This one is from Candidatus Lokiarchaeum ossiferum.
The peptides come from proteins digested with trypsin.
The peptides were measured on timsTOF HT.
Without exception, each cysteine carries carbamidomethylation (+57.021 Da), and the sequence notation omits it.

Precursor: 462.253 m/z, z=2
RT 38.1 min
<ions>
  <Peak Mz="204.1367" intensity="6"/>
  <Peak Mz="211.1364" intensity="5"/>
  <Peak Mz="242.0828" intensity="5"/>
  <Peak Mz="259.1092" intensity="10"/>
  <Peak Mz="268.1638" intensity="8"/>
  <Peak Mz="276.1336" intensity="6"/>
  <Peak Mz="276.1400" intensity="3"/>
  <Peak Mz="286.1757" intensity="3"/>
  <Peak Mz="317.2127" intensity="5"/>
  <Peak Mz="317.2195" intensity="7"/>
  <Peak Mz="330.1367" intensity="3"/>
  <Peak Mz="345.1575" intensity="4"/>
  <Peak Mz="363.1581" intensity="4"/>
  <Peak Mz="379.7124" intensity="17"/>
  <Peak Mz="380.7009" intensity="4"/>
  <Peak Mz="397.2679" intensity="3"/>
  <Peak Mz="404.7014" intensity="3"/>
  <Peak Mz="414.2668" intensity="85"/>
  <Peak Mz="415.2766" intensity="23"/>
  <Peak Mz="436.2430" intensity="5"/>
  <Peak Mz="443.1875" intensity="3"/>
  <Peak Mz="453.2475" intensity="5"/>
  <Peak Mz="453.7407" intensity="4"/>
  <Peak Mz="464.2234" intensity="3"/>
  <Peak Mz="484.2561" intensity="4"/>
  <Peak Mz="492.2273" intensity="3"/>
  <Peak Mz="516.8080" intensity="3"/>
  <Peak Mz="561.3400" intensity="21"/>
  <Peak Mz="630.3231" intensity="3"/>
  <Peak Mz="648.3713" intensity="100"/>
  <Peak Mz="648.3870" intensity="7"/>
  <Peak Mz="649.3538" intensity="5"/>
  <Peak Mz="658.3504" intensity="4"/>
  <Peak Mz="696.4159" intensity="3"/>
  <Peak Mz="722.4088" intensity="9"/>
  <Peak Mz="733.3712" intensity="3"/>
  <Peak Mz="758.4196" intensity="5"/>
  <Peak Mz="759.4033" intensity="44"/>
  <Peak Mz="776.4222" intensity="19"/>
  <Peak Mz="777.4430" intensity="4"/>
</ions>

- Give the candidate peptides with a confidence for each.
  {"FQSFPLGK": "99%"}

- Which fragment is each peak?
  648.3713: y(6), 414.2668: y(4), 759.4033: y(7)-NH3, 561.3400: y(5), 776.4222: y(7), 379.7124: y(7)-H2O²⁺, 259.1092: b(2)-NH3, 268.1638: internal PLG, 317.2195: y(3), 276.1336: b(2), 204.1367: y(2), 453.2475: precursor-H2O²⁺, 758.4196: y(7)-H2O, 453.7407: precursor-NH3²⁺, 345.1575: b(3)-H2O, 492.2273: b(4)-H2O

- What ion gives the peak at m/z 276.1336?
  m/z 276.1336 represents b(2), namely the first 2 residues (FQ), charge 1+.

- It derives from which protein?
  Formate dehydrogenase subunit beta (NEF87_000179, A0ABY6HMU2), residues 158 to 165.